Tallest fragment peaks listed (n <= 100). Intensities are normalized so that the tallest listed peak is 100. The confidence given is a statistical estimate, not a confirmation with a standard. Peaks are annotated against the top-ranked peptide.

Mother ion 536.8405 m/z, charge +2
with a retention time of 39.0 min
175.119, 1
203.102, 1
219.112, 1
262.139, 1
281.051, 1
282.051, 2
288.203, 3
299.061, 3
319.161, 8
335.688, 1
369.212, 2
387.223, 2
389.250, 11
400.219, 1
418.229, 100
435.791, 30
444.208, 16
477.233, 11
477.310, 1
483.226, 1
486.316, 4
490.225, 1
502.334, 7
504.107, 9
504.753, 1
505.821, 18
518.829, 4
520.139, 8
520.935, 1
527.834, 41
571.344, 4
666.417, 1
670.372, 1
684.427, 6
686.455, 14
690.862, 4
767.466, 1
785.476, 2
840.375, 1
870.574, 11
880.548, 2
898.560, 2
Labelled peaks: 175.119 -> y1+ +R | 288.203 -> y2+ +L | 389.250 -> y3+ +T | 502.334 -> y4+ +I | 686.455 -> y5+ +K(+56.03) | 870.574 -> y6+ +K(+56.03) | 435.791 -> y6++ | 486.316 -> y7++ +T | 203.102 -> b2+ +TT | 387.223 -> b3+ +K(+56.03) | 571.344 -> b4+ +K(+56.03) | 684.427 -> b5+ +I | 785.476 -> b6+ +T | 898.560 -> b7+ +L | 477.310 -> y7-H2O++ | 369.212 -> b3-H2O+ | 666.417 -> b5-H2O+ | 767.466 -> b6-H2O+ | 880.548 -> b7-H2O+ | 527.834 -> prec-H2O++
Match: TTK(+56.03)K(+56.03)ITLR - probable
Modifications: propionylation on K3 and propionylation on K4 | Formula: C48H89N13O14 | Monoisotopic mass: 1071.6652 Da | Precursor mass error: +1.2 ppm | Share of listed intensity explained: 43% | Bonds covered: 7 of 7 | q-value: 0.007 | Precursor neutral mass: 1071.666 Da | Residues whose order the peaks leave open: none

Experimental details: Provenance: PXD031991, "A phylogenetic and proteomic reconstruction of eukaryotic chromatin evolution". Protein cleavage by trypsin. Instrument: Orbitrap Fusion Lumos; fragmentation: CID.